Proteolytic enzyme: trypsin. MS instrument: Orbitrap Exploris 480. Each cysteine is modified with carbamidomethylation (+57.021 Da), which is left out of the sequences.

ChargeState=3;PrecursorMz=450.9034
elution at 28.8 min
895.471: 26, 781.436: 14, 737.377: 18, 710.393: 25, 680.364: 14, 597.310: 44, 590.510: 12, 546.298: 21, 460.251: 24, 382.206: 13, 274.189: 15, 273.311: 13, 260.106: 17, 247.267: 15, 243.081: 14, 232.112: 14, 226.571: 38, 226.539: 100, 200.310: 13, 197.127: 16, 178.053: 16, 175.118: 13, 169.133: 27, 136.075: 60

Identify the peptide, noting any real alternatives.
VCPVNAIHGEVR
Certainty: 99%

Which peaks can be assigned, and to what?
y1	175.118
a2	232.112
b2	260.106
y2	274.189
PVNA internal	382.206
y4	460.251
y10^2	546.298
y5	597.310
y6	710.393
y7	781.436
y8	895.471

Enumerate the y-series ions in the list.
y1, y2, y4, y5, y6, y7, y8 and y10.

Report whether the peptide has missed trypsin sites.
Missed cleavages: none.

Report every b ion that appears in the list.
b2.